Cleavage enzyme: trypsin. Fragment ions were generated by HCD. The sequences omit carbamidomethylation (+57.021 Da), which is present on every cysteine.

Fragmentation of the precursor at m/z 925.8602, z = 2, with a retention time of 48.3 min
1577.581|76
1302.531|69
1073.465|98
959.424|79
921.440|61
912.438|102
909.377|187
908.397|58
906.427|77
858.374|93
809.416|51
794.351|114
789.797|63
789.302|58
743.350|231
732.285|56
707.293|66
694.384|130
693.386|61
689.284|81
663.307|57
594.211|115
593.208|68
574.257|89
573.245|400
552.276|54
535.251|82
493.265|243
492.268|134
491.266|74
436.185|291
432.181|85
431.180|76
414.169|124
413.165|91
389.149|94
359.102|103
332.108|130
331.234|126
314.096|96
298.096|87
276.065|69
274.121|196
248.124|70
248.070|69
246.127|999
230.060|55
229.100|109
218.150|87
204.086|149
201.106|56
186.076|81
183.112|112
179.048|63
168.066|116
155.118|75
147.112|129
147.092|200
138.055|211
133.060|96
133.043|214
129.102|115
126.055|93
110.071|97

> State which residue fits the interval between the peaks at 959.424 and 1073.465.
With a residue mass of 114.043, asparagine (N) matches the gap of 114.041.

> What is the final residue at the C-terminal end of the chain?
The residue is lysine (K).

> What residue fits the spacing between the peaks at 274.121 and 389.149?
Gap 115.028: asparagine (N) with deamidation, residue mass 115.027.

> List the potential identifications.
CLN[Deamidated]CNDNTDGIHCEK
Conf.: 0.98
Next best: n/a

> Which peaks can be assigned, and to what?
246.13 a2, 573.25 y4, 436.19 y3, 743.35 y6, 133.04 a1, 274.12 b2, 147.11 y1, 129.10 y1-H2O, 1073.47 y9, 110.07 immonium H, 389.15 b3, 858.37 y7, 959.42 y8, 1577.58 y13, 1302.53 y11, 789.80 y13^2 iso1, 789.30 y13^2

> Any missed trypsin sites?
None present.

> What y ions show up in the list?
y1, y3, y4, y6, y7, y8, y9, y11 and y13.

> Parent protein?
Laminin subunit gamma-2 (LAMC2, Q13753), residues 53 to 67.

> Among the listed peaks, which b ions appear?
b2 and b3.